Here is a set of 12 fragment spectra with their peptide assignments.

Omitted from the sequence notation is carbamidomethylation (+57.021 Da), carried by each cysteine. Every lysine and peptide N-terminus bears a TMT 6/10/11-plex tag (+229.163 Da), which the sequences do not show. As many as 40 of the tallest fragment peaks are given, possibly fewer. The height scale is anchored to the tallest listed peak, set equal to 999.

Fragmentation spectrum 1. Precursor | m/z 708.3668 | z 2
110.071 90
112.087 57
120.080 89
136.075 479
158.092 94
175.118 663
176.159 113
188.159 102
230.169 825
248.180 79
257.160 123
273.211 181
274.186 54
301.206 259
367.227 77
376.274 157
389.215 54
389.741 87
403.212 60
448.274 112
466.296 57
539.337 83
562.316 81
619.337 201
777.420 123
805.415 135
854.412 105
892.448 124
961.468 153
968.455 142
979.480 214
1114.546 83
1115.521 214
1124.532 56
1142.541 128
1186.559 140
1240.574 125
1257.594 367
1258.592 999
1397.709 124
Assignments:
y1 +R 175.118
y2 +V 274.186
y7 854.412
y8 +N 968.455
y9 +F 1115.521
b1 +A 301.206
b2 +F 448.274
b3 +N 562.316
b4 +G 619.337
b5 +W 805.415
b6 +S 892.448
b7 +S 979.480
b8 +Y 1142.541
y1-NH3 158.092
y2-NH3 257.160
b7-H2O 961.468
b8-H2O 1124.532
a1 273.211
a5 777.420
a8 1114.546
R-NH3 immonium 112.087
F immonium 120.080
Y immonium 136.075
intact tag 230.169
Match: AFNGWSSYVR [0.99]
Modifications: only the fixed ones
Observed mass: 1414.719 Da

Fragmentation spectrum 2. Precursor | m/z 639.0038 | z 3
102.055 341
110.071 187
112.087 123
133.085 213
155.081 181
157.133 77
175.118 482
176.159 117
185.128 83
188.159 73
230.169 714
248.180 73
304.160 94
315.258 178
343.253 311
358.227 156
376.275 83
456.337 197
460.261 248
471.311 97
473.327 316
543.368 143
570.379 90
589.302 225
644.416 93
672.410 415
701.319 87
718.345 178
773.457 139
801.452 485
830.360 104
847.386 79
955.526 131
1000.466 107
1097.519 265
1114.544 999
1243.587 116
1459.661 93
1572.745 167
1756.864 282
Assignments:
y1 +R 175.118
y2 +E 304.160
y3 +R 460.261
y4 +E 589.302
y5 +E 718.345
y6 +E 847.386
y9 +PGL 1114.544
y10 +E 1243.587
y12 +SE 1459.661
y13 +I 1572.745
b1 +I 343.253
b2 +I 456.337
b3 +S 543.368
b4 +E 672.410
b5 +E 801.452
b7 +PG 955.526
y5-NH3 701.319
y6-NH3 830.360
y8-NH3 1000.466
y9-NH3 1097.519
a1 315.258
a4 644.416
a5 773.457
internal PG 155.081
E immonium 102.055
R-NH3 immonium 112.087
intact tag 230.169
Match: IISEEPGLEEERER [0.99]
Modifications: only the fixed ones
Observed mass: 1913.990 Da

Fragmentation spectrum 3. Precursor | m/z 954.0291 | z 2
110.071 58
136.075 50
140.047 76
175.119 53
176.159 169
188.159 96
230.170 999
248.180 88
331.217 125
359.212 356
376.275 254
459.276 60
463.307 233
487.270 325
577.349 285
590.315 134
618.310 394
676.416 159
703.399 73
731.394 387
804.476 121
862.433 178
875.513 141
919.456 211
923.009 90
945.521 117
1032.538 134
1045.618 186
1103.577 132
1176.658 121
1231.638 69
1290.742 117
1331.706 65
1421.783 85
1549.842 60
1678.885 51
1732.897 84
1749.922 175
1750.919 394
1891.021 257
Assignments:
y1 +K 376.275
y2 +S 463.307
y3 +N 577.349
y4 +V 676.416
y5 +Q 804.476
y6 +A 875.513
y8 +GL 1045.618
y9 +M 1176.658
b1 +E 359.212
b2 +Q 487.270
b3 +M 618.310
b4 +L 731.394
b5 +M 862.433
b6 +G 919.456
b7 +L 1032.538
b8 +A 1103.577
b9 +Q 1231.638
a1 331.217
a2 459.276
a3 590.315
a4 703.399
prec-NH3++ 945.521
intact tag 230.170
Match: EQMLMGLAQVNSK [0.99]
Modifications: only the fixed ones
Observed mass: 1906.044 Da

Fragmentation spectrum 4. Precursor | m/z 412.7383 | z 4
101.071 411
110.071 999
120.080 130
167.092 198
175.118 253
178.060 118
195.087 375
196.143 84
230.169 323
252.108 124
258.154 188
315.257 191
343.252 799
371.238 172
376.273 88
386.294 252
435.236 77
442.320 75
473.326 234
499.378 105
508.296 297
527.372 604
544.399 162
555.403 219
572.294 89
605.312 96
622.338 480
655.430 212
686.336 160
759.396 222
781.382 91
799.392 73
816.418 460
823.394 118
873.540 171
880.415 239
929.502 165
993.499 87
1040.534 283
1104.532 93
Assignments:
y1 +R 175.118
y3 +LM(ox) 435.236
y4 +H 572.294
y5 +N 686.336
y6 +H 823.394
y7 +G 880.415
y8 +I 993.499
b1 +L 343.252
b3 +AL 527.372
b4 +Q 655.430
y2-CH4SO 258.154
y3-CH4SO 371.238
y4-CH4SO 508.296
y5-CH4SO 622.338
y6-CH4SO 759.396
y7-CH4SO 816.418
y8-CH4SO 929.502
y9-NH3 1104.532
a1 315.257
a2 386.294
a3 499.378
internal GH-CO 167.092
internal GH 195.087
internal HN 252.108
Q immonium 101.071
H immonium 110.071
intact tag 230.169
Match: LALQIGHNHLM(ox)R [0.99]
Modifications: oxidation on M11
Observed mass: 1646.924 Da

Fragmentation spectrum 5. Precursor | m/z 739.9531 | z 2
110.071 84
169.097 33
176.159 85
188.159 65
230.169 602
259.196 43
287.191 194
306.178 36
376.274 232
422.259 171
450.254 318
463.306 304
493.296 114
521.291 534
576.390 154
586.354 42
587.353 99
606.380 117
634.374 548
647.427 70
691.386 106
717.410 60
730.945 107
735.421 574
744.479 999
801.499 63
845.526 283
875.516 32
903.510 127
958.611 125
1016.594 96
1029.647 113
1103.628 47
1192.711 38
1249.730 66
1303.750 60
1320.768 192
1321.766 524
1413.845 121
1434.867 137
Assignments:
y1 +K 376.274
y2 +S 463.306
y3 +L 576.390
y4 +A 647.427
y5 +P 744.479
y6 +T 845.526
y7 +L 958.611
y8 +A 1029.647
y9 +Y 1192.711
b1 +G 287.191
b2 +Y 450.254
b3 +A 521.291
b4 +L 634.374
b5 +T 735.421
b7 +PA 903.510
b8 +L 1016.594
b9 +S 1103.628
b5-H2O 717.410
a1 259.196
a2 422.259
a3 493.296
a4 606.380
a7 875.516
prec-H2O++ 730.945
internal PA 169.097
intact tag 230.169
Match: GYALTPALSK [0.99]
Modifications: only the fixed ones
Observed mass: 1477.892 Da

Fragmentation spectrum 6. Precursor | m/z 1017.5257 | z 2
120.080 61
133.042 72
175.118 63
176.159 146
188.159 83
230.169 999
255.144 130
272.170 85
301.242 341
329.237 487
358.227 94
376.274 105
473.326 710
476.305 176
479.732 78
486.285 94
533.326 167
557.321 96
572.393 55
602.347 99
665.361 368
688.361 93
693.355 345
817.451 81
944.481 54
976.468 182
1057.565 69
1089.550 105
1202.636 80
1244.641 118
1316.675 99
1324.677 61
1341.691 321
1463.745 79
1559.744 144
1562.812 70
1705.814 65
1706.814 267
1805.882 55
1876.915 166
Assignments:
y1 +R 175.118
y2 +P 272.170
y7 817.451
y11 1244.641
y12 +P 1341.691
y15 +FGC 1705.814
b1 +V 329.237
b2 +F 476.305
b3 +G 533.326
b4 +C 693.355
b7 +PPG 944.481
b8 +I 1057.565
y2-NH3 255.144
y12-NH3 1324.677
a1 301.242
a4 665.361
F immonium 120.080
C(cam) immonium 133.042
intact tag 230.169
Match: VFGCPPGICPITFSPR [0.99]
Modifications: only the fixed ones
Observed mass: 2033.037 Da

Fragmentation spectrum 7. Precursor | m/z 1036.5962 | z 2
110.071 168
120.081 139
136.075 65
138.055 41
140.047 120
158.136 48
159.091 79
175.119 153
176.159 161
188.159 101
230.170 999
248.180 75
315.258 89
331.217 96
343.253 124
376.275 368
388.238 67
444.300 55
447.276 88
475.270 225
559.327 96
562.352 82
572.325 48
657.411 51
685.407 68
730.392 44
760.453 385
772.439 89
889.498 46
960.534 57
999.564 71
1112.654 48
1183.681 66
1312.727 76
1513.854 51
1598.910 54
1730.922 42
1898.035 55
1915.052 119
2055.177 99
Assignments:
y1 +K 376.275
y2 +W 562.352
y4 +PT 760.453
y5 +E 889.498
y6 +A 960.534
b1 +T 331.217
b2 +G 388.238
b3 +S 475.270
b4 +P 572.325
b5 +L 685.407
b6 +S 772.439
b8 +LN 999.564
b9 +L 1112.654
b10 +A 1183.681
b11 +E 1312.727
a3 447.276
a5 657.411
W immonium 159.091
intact tag 230.170
Match: TGSPLSLNLAEPTWK [0.99]
Modifications: only the fixed ones
Observed mass: 2071.178 Da

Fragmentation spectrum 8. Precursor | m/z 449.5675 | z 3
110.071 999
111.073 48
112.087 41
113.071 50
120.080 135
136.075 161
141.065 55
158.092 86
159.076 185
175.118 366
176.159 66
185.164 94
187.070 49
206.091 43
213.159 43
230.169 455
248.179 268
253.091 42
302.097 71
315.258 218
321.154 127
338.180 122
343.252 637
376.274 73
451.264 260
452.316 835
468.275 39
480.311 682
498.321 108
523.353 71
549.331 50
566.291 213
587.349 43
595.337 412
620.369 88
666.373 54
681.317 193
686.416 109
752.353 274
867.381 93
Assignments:
y1 +R 175.118
y2 +Y 338.180
y3 +L 451.264
y4 +D 566.291
y5 +D 681.317
y6 +A 752.353
y7 +D 867.381
b1 +L 343.252
b2 +H 480.311
b3 +D 595.337
b4 +A 666.373
y1-NH3 158.092
y2-NH3 321.154
a1 315.258
a2 452.316
internal DA-CO 159.076
internal DA 187.070
internal HD 253.091
internal DAD 302.097
H immonium 110.071
R-NH3 immonium 112.087
Y immonium 136.075
intact tag 230.169
H immonium iso1 111.073
Match: LHDADDLYR [0.99]
Modifications: only the fixed ones
Observed mass: 1345.681 Da

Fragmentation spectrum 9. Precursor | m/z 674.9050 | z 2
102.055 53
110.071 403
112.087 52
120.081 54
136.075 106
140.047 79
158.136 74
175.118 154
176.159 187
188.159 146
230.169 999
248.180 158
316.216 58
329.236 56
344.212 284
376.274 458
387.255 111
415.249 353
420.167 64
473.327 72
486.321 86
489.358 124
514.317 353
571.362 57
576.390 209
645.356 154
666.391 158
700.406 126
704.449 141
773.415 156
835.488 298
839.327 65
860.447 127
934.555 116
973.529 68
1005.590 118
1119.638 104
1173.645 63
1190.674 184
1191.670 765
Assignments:
y1 +K 376.274
y2 +L 489.358
y3 +S 576.390
y4 +Q 704.449
y5 +M 835.488
y6 +V 934.555
y7 +A 1005.590
b1 +N 344.212
b2 +A 415.249
b3 +V 514.317
b4 +M 645.356
b5 +Q 773.415
b6 +S 860.447
b7 +L 973.529
a1 316.216
a2 387.255
a3 486.321
prec-NH3++ 666.391
intact tag 230.169
Match: NAVMQSLK [0.99]
Modifications: only the fixed ones
Observed mass: 1347.795 Da

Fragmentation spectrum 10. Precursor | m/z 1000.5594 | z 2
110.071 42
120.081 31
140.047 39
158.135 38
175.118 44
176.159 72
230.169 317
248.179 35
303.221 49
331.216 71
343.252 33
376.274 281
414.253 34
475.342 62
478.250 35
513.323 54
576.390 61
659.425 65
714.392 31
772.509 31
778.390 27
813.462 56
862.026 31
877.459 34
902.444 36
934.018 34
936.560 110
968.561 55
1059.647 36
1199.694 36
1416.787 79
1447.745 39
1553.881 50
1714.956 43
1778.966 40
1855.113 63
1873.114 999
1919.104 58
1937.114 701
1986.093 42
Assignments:
y1 +K 376.274
y2 +V 475.342
y3 +T 576.390
b1 +T 331.216
b2 +M(ox) 478.250
b5 +VSN 778.390
b6 +V 877.459
y4-CH4SO 659.425
y5-CH4SO 772.509
b2-CH4SO 414.253
b3-CH4SO 513.323
b5-CH4SO 714.392
b6-CH4SO 813.462
a1 303.221
prec-CH4SO++ 968.561
intact tag 230.169
Match: TM(ox)VSNVSSLLM(ox)TVK [0.99]
Modifications: oxidation on M2 and oxidation on M11
Observed mass: 1999.104 Da

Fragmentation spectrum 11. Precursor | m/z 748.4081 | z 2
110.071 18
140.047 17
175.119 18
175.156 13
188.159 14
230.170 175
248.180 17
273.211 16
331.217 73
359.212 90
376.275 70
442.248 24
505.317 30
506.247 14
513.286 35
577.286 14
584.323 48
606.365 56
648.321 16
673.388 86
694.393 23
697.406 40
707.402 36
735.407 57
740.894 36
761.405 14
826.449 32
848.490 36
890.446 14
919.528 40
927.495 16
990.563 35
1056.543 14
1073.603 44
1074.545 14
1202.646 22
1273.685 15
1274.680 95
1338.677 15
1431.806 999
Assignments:
y1 +K 376.275
y2 +E 505.317
y3 +T 606.365
y4 +E 735.407
y5 +I 848.490
y6 +A 919.528
y7 +A 990.563
b1 +E 359.212
b2 +M(ox) 506.247
b3 +A 577.286
b4 +A 648.321
b5 +I 761.405
b6 +E 890.446
y8-CH4SO 1073.603
b2-CH4SO 442.248
b3-CH4SO 513.286
b4-CH4SO 584.323
b5-CH4SO 697.406
b6-CH4SO 826.449
b7-CH4SO 927.495
b8-CH4SO 1056.543
a1 331.217
intact tag 230.170
Match: EM(ox)AAIETEK [0.99]
Modifications: oxidation on M2
Observed mass: 1494.802 Da

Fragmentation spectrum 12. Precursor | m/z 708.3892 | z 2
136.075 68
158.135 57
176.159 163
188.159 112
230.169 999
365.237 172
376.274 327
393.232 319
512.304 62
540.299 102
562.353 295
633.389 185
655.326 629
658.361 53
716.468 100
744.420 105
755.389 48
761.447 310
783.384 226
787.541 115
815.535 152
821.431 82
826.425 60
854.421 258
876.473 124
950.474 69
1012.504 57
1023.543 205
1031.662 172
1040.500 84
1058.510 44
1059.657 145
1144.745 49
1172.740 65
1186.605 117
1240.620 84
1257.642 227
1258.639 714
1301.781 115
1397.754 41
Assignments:
y1 +K 376.274
y2 +W 562.353
y3 +A 633.389
y4 +Q 761.447
y5 +D 876.473
y6 +F 1023.543
b1 +Y 393.232
b2 +F 540.299
b3 +D 655.326
b4 +Q 783.384
b5 +A 854.421
b6 +W 1040.500
y4-NH3 744.420
a1 365.237
a2 512.304
a4 755.389
a5 826.425
a6 1012.504
Y immonium 136.075
intact tag 230.169
Match: YFDQAWK [0.99]
Modifications: only the fixed ones
Observed mass: 1414.764 Da

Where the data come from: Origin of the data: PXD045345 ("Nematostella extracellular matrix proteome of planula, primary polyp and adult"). The origin of the sample is Nematostella vectensis. Mesoglea decellularized with N-lauryl-sarcosinate and water washes; proteins solubilized in 1 M DTT at 90 °C, TCA precipitated, SP3 trypsin digestion, TMT10plex labelling pooled as TMT9plex, offline high pH RP fractionation, LC-MS/MS on Q Exactive. enzyme=trypsin. The instrument was Q Exactive.